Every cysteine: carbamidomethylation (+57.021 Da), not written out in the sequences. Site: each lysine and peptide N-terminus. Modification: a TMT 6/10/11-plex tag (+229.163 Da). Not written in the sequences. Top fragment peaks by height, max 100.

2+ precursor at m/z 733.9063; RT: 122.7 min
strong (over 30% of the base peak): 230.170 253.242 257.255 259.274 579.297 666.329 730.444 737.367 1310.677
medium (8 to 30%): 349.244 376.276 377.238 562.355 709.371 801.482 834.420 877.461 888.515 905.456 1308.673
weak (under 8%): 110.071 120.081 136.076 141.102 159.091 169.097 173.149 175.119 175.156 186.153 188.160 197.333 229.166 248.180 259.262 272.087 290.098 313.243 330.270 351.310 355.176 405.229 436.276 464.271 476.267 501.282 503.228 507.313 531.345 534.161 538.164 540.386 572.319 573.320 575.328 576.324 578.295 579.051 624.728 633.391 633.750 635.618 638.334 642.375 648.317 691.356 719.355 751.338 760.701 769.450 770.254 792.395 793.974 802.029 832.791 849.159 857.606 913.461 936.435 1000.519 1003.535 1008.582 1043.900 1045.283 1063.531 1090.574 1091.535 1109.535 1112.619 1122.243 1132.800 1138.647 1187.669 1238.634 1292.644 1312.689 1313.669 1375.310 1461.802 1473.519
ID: FSDSAPAWK
Est. probability: 0.99
Modified residues: only the fixed ones; Share of listed intensity explained: 49%; Bond coverage: 8 of 8; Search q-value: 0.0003; From protein: Chromo domain-containing protein (MGAL_10B082718, A0A8B6CJE0); Protein's organism: Mytilus galloprovincialis
Peak labels: 230.170 = tag ion, 730.444 = y4, 579.297 = b3, 737.367 = b5, 666.329 = b4, 709.371 = a5, 376.276 = y1, 562.355 = y2, 905.456 = b7, 888.515 = y6, 377.238 = b1, 349.244 = a1, 877.461 = a7, 801.482 = y5, 834.420 = b6, 1091.535 = b8, 638.334 = a4, 1090.574 = y8, 159.091 = immonium W, 464.271 = b2, 633.391 = y3, 648.317 = b4-H2O, 436.276 = a2, 719.355 = b5-H2O, 1003.535 = y7, 355.176 = PAW internal, 120.081 = immonium F, 272.087 = SDS-H2O internal, 290.098 = SDS internal

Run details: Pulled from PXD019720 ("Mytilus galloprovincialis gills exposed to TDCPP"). Sample organism: Mytilus galloprovincialis. Conditions of this sample: run type: fraction series; material: gills; mixed conditions: control, solvent control (acetone) and TDCPP 10 µg/L at 7 and 28 days; extract: high pH reversed-phase peptide fraction; fraction: fraction 6. Protease used: trypsin. The peptides were measured on LTQ Orbitrap Elite.